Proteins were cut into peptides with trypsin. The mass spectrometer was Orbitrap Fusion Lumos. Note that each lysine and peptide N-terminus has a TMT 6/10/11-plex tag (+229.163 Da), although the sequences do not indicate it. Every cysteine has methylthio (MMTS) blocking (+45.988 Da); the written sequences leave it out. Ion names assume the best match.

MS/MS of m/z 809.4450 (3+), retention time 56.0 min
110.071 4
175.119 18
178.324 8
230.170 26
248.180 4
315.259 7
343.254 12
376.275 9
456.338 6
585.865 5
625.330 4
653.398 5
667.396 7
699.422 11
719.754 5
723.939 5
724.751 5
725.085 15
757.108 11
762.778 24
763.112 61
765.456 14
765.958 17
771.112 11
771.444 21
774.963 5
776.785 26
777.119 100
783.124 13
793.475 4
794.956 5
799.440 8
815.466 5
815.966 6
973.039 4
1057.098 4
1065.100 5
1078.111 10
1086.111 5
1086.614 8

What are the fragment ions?
ion	m/z
y1 +R	175.119
y6	799.440
b1 +I	343.254
b2 +L	456.338
b5 +AGD	699.422
b7++ +KN	585.865
b8++ +Y	667.396
b9++ +I	723.939
y11-H3PO4++	815.466
b10-H3PO4++	765.456
a1	315.259
p-H3PO4+++	776.785
internal PEELR	625.330
cleaved tag	230.170
b10-H3PO4++ isotope	765.958
y11-H3PO4++ isotope	815.966

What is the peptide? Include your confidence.
ILAGDKNYIT(+79.97)PEELRR (confidence 99%)

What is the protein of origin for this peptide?
Alpha-actinin-3 (Actn3, O88990), residues 843 to 858.